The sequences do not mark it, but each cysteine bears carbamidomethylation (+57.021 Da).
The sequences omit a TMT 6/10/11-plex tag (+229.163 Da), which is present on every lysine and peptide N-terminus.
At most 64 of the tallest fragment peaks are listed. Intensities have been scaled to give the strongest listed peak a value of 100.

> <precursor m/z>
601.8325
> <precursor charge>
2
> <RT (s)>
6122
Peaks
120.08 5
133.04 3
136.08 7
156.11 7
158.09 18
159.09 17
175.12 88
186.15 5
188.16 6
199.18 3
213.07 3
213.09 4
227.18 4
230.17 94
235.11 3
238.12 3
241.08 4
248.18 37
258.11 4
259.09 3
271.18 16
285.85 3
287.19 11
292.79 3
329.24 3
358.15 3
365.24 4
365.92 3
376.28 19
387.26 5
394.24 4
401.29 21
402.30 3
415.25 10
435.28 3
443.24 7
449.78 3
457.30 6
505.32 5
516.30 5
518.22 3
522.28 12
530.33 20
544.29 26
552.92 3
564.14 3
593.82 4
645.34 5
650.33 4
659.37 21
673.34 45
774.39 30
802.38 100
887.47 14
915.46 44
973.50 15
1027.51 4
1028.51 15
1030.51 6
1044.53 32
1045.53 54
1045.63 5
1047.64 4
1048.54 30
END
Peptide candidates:
1) GQEEELLR [99%]
Theoretical neutral mass: 1201.6506 Da
Precursor mass error: -0.1 ppm
Explained intensity: 62%
Backbone bonds with an ion: 7 of 7
From protein: Transcription elongation factor A protein 3 (TCEA3, O75764)
Organism: Homo sapiens
Observed mass: 1201.650 Da
What each peak is:
158.09	y1-NH3
175.12	y1
199.18	internal LL-CO
227.18	internal LL
230.17	cleaved tag
241.08	internal EE-H2O
258.11	internal QE
259.09	internal EE
271.18	y2-NH3
287.19	b1
387.26	a2
401.29	y3
415.25	b2
516.30	a3
530.33	y4
544.29	b3
645.34	a4
659.37	y5
673.34	b4
774.39	a5
802.38	b5
887.47	a6
915.46	b6

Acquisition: Sample species: Homo sapiens. The sample: material: lung tissue; clinical group: never-smoker lung adenocarcinoma without EGFR or ALK alteration; extract: tryptic peptides, high-pH reversed-phase fraction, global proteome; fraction: 3. The digesting enzyme was trypsin. The instrument was Q Exactive, and the fragmentation method was HCD.